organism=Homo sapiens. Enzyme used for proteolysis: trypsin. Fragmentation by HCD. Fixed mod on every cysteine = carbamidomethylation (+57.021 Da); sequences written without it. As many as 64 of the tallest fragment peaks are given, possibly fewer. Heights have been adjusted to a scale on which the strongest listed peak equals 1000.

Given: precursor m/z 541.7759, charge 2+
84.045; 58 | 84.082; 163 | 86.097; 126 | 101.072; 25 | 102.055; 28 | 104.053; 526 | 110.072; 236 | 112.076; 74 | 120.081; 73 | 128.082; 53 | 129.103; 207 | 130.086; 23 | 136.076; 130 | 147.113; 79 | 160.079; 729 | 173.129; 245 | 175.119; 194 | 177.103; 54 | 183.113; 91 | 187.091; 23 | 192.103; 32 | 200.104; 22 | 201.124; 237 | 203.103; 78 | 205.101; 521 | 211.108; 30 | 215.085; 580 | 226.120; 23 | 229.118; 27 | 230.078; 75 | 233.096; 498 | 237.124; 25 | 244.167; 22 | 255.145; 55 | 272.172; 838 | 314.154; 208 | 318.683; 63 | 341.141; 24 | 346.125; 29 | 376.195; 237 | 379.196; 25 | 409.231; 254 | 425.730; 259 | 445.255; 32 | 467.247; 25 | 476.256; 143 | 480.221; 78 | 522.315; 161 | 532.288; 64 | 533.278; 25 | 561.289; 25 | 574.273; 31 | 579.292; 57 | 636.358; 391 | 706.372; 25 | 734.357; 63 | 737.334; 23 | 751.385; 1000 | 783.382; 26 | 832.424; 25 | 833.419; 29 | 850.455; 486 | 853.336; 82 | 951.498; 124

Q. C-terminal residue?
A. That is arginine (R).

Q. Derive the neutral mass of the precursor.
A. 1081.537 Da = 2 × (m/z − 1.00728).

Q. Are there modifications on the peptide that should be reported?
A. Affirmative: deamidation on N4.

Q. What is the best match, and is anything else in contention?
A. MTVN[+0.9840]NLHPR
Conf.: firm

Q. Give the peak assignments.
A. 175.119 (y1 +R); 272.172 (y2 +P); 409.231 (y3 +H); 522.315 (y4 +L); 636.358 (y5 +N); 318.683 (y5^2+); 751.385 (y6 +N[+0.9840]); 376.195 (y6^2+); 850.455 (y7 +V); 425.730 (y7^2+); 951.498 (y8 +T); 476.256 (y8^2+); 233.096 (b2 +MT); 255.145 (y2-17); 734.357 (y6-17); 467.247 (y8-18^2+); 215.085 (b2-18); 314.154 (b3-18); 205.101 (a2); 173.129 (internal TV-28); 183.113 (internal TV-18); 201.124 (internal TV); 230.078 (internal N[+0.9840]N); 480.221 (internal N[+0.9840]NLH); 86.097 (immonium L/I); 104.053 (immonium M); 110.072 (immonium H)

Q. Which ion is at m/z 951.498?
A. The signal at m/z 951.498 corresponds to y8, namely the last 8 residues (TVNNLHPR), charge 1+.

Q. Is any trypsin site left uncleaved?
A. The peptide contains none.